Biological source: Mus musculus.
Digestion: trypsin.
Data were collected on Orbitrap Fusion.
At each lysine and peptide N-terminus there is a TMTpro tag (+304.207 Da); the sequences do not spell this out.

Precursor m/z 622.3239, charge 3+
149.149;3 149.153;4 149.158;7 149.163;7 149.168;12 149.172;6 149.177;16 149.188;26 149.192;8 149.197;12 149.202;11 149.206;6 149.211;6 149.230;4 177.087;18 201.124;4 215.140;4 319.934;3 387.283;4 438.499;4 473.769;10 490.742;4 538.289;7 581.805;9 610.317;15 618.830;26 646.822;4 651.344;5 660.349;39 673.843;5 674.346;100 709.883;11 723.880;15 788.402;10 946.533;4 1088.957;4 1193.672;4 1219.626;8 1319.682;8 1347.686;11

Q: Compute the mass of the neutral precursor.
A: 1863.950 Da, where the mass equals 3 times (m/z − 1.00728).

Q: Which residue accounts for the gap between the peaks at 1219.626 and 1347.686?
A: The peaks are 128.060 apart, matching glutamine (Q) with residue mass 128.059.

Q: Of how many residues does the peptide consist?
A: Its length is 14 residues.

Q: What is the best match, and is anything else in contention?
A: {"IREQDESGQVEISA": "confident, 99%"}

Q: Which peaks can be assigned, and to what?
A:
y2 177.09
int. IS 201.12
b5^2 473.77
b6^2 538.29
b7^2 581.81
b8^2 610.32
b9^2 674.35
b10^2 723.88
b11^2 788.40
b5 946.53
b8 1219.63
a9 1319.68
b9 1347.69

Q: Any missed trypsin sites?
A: Total missed: 1 (after R2).

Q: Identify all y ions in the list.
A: y2.

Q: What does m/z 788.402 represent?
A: The m/z 788.402 peak is b11^2, meaning the first 11 residues (IREQDESGQVE), charge 2+.

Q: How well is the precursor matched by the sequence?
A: Theory gives m/z 622.3239; the error is then 0.0 ppm.